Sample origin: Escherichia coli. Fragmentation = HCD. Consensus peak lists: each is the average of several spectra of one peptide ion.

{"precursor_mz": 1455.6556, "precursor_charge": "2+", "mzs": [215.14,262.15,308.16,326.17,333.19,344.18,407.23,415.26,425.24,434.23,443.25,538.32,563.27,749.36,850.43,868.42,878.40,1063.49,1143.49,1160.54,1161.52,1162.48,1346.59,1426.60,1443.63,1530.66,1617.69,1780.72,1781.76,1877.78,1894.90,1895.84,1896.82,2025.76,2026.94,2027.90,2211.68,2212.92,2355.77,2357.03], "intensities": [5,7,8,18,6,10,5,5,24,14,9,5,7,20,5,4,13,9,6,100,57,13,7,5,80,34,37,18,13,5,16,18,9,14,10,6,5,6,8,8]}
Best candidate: E[Glu->pyro-Glu]LTVIGSWM[Oxidation]N[Deamidated]YSSPWPGQEWETASR (99%)
Formula: C131H184N32O42S
Calculated mass: 2909.2967 Da
Matched intensity: 74%
Cleavages seen: 17 of 24
Source protein: Galactitol 1-phosphate 5-dehydrogenase (gatD, P0A9S3)
Residues: 280-304
Protein's organism: Escherichia coli
Order not shown by the fragments: E1-T3, G6-M9, G17-Q18, S24-R25
Peak annotations: int(LT) = 215.14 | y_2 = 262.15 | b_3-H2O = 308.16 | b_3 = 326.17 | y_3 = 333.19 | b_4-H2O = 407.23 | b_4 = 425.24 | y_4 = 434.23 | b_5 = 538.32 | y_5 = 563.27 | y_6 = 749.36 | b_8-H2O = 850.43 | y_7 = 878.40 | y_9 = 1063.49 | y_10-NH3 = 1143.49 | y_10 = 1160.54 | y_11 = 1346.59 | y_12-NH3 = 1426.60 | y_12 = 1443.63 | y_13 = 1530.66 | y_14 = 1617.69 | y_15 = 1780.72 | y_16-H2O = 1877.78 | y_16 = 1895.84 | y_16 M+1 = 1896.82 | y_17-NH3 = 2025.76